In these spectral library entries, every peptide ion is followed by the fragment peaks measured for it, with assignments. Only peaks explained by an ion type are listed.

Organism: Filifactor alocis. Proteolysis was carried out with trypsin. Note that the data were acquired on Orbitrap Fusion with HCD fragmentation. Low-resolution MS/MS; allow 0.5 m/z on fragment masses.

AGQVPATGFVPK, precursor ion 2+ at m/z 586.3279
226.2;0.02 y2-18
244.1;0.13 y2
257.0;0.70 b3
328.1;0.14 a4
343.2;0.04 y3
356.2;0.11 b4
408.8;0.11 y8^2
648.4;0.04 y6
719.3;0.04 y7
816.4;1.00 y8
817.3;0.47 y8 13C
915.5;0.11 y9
916.5;0.04 y9 13C
Match probability: 0.99

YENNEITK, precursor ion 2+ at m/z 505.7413
147.0;0.25 y1
248.2;0.26 y2
265.0;0.93 a2
293.0;0.32 b2
361.2;0.14 y3
407.0;0.06 b3
490.3;0.12 y4
496.9;0.12 prec-18^2
604.2;0.07 y5
633.2;0.12 b5-17
701.3;0.08 y6-17
718.3;1.00 y6
719.2;0.27 y6 13C
735.2;0.05 a6
829.3;0.18 y7-18
847.3;0.53 y7
848.2;0.22 y7 13C
Match probability: 0.99

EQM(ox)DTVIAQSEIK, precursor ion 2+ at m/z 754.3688
258.1;0.21 b2
260.2;0.27 y2
387.1;0.49 b3-18
476.2;0.35 y4
603.2;0.44 b5-18
604.2;0.45 y5
675.3;0.96 y6
676.2;0.29 y6 13C
690.0;0.14 y12^2
788.4;1.00 y7
789.3;0.28 y7 13C
833.3;0.14 b7
887.5;0.52 y8
988.4;0.38 y9
1103.5;0.45 y10
1104.6;0.20 y10 13C
1250.5;0.21 y11
1251.5;0.16 y11 13C
Match probability: 0.99

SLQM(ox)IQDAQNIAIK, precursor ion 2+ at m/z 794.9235
147.0;0.43 y1
173.0;0.46 a2
201.1;0.24 b2
260.1;0.27 y2
329.2;0.30 b3
331.2;0.26 y3
458.2;0.15 b4-18
476.2;0.38 b4
571.3;0.25 b5-18
686.3;0.70 y6
687.3;0.36 y6 13C
694.8;0.30 y12^2
757.4;0.33 y7
872.4;0.44 y8
1000.5;1.00 y9
1001.4;0.51 y9 13C
1113.5;0.64 y10
1114.5;0.39 y10 13C
1260.5;0.31 y11
Match probability: 0.99

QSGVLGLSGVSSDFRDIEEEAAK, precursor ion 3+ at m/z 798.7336
216.1;0.04 b2
273.2;0.04 b3
289.2;0.03 y3
354.2;0.05 b4-18
355.1;0.15 b4-17
356.1;0.04 b4-17 13C
372.1;0.04 b4
467.2;0.04 b5-18
604.2;0.18 y10^2
662.0;0.04 y11^2
748.8;0.03 y13^2
793.0;0.54 prec-18^3
827.1;0.20 y15^2
870.5;0.39 y16^2 or a10
927.0;0.10 y17^2
955.6;1.00 y18^2
1012.2;0.61 y19^2
1061.6;0.05 y20^2
1090.2;0.18 y21^2
Match probability: 0.99